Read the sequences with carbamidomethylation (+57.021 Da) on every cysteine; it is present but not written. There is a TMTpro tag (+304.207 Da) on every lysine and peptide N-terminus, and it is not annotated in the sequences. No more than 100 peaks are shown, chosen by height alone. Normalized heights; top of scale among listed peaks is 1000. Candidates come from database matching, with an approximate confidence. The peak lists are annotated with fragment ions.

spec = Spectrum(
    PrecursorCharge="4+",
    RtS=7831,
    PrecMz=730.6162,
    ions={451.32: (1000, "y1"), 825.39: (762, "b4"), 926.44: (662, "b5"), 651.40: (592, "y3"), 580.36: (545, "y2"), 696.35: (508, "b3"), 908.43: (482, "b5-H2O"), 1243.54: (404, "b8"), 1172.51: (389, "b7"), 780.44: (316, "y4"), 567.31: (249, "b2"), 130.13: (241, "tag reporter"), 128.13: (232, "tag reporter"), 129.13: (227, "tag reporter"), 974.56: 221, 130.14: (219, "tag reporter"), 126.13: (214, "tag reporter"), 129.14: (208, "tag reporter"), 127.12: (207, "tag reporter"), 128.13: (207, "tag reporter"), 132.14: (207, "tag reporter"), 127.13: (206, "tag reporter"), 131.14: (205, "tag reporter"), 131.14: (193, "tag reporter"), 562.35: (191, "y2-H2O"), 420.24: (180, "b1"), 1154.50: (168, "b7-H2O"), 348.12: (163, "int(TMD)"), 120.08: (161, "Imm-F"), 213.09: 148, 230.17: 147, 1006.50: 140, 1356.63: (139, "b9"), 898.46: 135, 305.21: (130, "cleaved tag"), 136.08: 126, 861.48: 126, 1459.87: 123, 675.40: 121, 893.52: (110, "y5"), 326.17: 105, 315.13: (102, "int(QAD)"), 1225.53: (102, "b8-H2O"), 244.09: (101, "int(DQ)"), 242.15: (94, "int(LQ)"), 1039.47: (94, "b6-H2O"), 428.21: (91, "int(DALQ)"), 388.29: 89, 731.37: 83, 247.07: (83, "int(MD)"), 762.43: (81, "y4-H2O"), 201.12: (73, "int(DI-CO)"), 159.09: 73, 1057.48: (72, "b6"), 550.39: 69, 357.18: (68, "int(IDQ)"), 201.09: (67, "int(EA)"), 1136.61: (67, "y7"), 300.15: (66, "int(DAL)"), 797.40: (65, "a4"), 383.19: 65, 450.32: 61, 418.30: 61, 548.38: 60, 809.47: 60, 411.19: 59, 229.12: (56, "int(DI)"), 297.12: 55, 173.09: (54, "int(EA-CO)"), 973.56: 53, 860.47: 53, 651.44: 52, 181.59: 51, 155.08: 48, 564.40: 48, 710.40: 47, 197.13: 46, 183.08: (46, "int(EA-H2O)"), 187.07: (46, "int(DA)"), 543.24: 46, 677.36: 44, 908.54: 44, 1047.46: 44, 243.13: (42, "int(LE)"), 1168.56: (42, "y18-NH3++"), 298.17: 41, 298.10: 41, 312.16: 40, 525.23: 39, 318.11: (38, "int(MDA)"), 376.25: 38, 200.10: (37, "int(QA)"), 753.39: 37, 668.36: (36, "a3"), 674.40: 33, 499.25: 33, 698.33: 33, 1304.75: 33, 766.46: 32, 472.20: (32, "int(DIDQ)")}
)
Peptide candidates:
- DFEETMDALQADIDQLEAEK (0.99)
Modifications: only the fixed ones; Mass error: +0.2 ppm; Matched intensity: 79%; Bond coverage: 15 of 19; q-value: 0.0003; From protein: Dynactin subunit 1 (Dctn1, O08788); Residues: 1011-1030; Species: Mus musculus; Order not shown by the fragments: Q10-I13, D14-Q15
Likely co-fragmented peptide: LQEWLPDLLETVK (3+, m/z 731.43): 550.39 is y2, 651.44 is y3, 675.40 is b3, 861.48 is b4, 974.56 is b5

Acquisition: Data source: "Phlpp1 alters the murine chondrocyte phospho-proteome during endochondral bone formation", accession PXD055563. The sample analysed here came from Mus musculus. Sample details: material: chondrocytes; extract: total protein (unenriched); fraction: 01. enzyme=trypsin. Mass spectrometer used: Orbitrap Fusion Lumos.